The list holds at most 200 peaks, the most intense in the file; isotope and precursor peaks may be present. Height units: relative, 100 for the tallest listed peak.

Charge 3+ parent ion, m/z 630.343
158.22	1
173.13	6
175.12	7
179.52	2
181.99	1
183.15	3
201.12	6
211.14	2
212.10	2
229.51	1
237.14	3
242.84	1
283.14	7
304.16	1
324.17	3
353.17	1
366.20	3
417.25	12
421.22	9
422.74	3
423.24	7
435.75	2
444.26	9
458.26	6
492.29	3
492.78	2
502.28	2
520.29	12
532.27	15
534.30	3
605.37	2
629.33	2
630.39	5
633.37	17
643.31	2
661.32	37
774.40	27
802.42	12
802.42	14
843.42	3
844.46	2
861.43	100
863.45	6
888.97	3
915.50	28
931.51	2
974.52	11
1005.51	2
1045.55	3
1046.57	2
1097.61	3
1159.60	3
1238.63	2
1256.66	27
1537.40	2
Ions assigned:
173.13	internal LS-CO
175.12	y1
183.15	a2
201.12	internal LS
211.14	b2
212.10	internal PN
237.14	internal VH
283.14	internal PNA
304.16	y2
324.17	internal SVH
417.25	y3
421.22	internal PSVH
422.74	b8²⁺
423.24	internal SVHV
458.26	b9²⁺
520.29	internal PSVHV
532.27	y4
534.30	b5
605.37	a6
633.37	b6
643.31	y5-H2O
661.32	y5
774.40	y6
843.42	y7-H2O
844.46	b8
861.43	y7
915.50	b9
974.52	y8
1045.55	y9
1097.61	b11-H2O
1159.60	y10
1238.63	y11-H2O
1256.66	y11
Leading candidate: LPSVHVPNALSLEDLER [0.99]
Formula: C83H137N23O27 | Explained intensity: 83% | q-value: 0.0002 | Protein's organism: Trichoplusia ni | Measured neutral mass: 1888.007 Da

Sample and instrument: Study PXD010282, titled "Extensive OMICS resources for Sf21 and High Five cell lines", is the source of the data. The study covers Spodoptera frugiperda and Trichoplusia ni. Recorded for this sample: strain: High Five; material: cells; extract: tryptic peptides, high pH reversed-phase prefractionated; method: MaxQuant Andromeda peak list, HCD FTMS. enzyme=trypsin. Fragment m/z values are singly charged equivalents where a charge could be assigned, and as recorded otherwise.